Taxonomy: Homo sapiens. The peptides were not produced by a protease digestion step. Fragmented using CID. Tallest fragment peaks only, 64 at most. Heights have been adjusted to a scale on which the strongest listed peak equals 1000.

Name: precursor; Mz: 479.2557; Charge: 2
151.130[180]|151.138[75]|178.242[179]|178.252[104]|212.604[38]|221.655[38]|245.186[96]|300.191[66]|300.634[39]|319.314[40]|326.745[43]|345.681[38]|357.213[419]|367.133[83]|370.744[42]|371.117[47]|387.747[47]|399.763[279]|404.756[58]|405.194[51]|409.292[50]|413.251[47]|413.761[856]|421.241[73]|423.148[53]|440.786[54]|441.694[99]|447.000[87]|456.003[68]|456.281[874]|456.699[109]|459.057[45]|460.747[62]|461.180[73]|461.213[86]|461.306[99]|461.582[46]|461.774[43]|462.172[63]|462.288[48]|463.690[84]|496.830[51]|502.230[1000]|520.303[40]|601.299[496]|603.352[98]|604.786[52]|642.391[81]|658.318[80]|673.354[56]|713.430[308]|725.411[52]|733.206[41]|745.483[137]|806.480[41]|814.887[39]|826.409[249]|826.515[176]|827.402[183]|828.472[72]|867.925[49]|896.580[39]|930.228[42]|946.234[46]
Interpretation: APDAFVGPAL
Probability correct: 0.99
PTMs: none
Mass error: +0.1 ppm
Share of listed intensity explained: 39%
Species: Homo sapiens
Neutral mass: 956.497 Da
Matched peaks: 300.191: y3; 357.213: y4; 456.281: y5; 603.352: y6; 502.230: b5; 601.299: b6; 658.318: b7; 826.409: b9